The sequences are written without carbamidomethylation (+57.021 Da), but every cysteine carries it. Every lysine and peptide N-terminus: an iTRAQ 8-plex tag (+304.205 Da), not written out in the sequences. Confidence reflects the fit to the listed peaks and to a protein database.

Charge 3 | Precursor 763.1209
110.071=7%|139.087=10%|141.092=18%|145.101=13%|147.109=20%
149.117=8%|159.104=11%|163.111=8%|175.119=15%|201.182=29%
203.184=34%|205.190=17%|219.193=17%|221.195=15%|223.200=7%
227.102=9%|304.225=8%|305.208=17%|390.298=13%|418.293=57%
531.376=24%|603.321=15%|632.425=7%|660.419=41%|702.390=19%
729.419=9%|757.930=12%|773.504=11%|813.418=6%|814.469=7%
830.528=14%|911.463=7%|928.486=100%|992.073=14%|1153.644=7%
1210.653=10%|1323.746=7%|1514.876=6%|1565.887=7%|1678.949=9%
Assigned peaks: [(175.12, "y1"), (603.32, "y5"), (702.39, "y6"), (928.49, "y8"), (729.42, "y10++"), (1514.88, "y11"), (757.93, "y11++"), (814.47, "y12++"), (418.29, "b1"), (531.38, "b2"), (660.42, "b3"), (773.50, "b4"), (830.53, "b5"), (813.42, "y7-H2O"), (911.46, "y8-NH3"), (390.30, "a1"), (632.43, "a3"), (227.10, "internal-PE")]
Suggested sequence: LLELGPKPEVAQQTR 99%
PTMs: only the fixed ones
Calculated mass: 2286.3521 Da
Intensity explained: 56%
Bond coverage: 9 of 14
From protein: Coatomer subunit alpha (COPA, A0A452EPZ3)
Position in protein: 1128-1142
Residues the ladder does not order: P6-K7, P8-E9, A11-T14

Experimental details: Sample source (organism): Capra hircus. Sample details: strain: Anhui white goat; material: ovary; itraq mix: prepubertal and pubertal ovaries. Enzymatic digestion was performed using trypsin. The data come from Q Exactive HF.